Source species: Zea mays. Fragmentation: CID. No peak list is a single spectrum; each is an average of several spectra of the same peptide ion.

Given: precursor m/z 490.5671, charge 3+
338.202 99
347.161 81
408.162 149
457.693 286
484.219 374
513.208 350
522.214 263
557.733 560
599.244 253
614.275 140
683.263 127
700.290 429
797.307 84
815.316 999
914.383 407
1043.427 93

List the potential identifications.
EIIAEVDTDHDGR
Reliability: confident, 99%
Also possible: none close

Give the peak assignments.
b(3)-18 = 338.202; y(3) = 347.161; y(7)(2+) = 408.162; y(8)(2+) = 457.693; y(4) = 484.219; y(9)-18(2+) = 513.208; y(9)(2+) = 522.214; y(10)(2+) = 557.733; y(5) = 599.244; y(11)(2+) = 614.275; y(6)-17 = 683.263; y(6) = 700.290; y(7)-18 = 797.307; y(7) = 815.316; y(8) = 914.383; y(9) = 1043.427

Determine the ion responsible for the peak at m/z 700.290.
The peak at m/z 700.290 is assigned to y(6), which represents the last 6 residues (TDHDGR), charge 1+.

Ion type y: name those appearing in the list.
y3, y4, y5, y6, y7, y8, y9, y10 and y11.

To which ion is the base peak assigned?
The ion observed at m/z 815.316 is y(7). It represents the last 7 residues (DTDHDGR), charge 1+.